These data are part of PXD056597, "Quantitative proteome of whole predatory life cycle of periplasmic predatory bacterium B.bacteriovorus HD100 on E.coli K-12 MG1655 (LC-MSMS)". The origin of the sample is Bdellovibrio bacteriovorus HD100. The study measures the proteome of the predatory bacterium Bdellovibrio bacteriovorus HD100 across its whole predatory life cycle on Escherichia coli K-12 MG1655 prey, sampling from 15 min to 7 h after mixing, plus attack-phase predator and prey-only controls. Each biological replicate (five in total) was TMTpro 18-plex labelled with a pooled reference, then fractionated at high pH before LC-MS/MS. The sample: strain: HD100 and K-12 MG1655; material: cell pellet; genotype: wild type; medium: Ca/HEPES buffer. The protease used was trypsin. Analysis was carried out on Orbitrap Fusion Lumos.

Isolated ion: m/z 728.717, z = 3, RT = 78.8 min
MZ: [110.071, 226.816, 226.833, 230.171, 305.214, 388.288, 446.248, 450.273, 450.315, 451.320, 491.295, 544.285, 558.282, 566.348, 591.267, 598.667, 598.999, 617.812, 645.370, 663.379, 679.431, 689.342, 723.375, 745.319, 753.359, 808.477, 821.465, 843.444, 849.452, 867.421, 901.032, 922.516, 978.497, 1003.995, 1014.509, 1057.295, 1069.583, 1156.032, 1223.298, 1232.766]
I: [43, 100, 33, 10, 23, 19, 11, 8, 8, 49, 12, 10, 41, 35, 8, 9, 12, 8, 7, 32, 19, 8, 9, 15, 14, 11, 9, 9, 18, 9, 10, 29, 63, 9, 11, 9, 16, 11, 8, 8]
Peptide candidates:
  [TMTpro]-WATWEHFNELDK[TMTpro] | 99%
PTMs: a TMTpro tag on the N-terminus and a TMTpro tag on K12
Molecular formula: C90[13C]14H148N20[15N]4O27
Share of listed intensity explained: 56%
Cleavages seen: 10 of 11
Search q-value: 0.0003
Protein match: Urocanate hydratase (hutU, Q6MJM2)
Organism: Bdellovibrio bacteriovorus
Observed mass: 2183.129 Da
Order not shown by the fragments: A2-T3
Ions assigned: 451.320 -> y1, 566.348 -> y2, 679.431 -> y3, 808.477 -> y4, 922.516 -> y5, 1069.583 -> y6, 491.295 -> b1, 663.379 -> b3, 849.452 -> b4, 978.497 -> b5, 558.282 -> b6^2+, 753.359 -> b9^2+, 867.421 -> b11^2+, 645.370 -> b3-18, 821.465 -> a4, 110.071 -> immonium H, 305.214 -> cleaved tag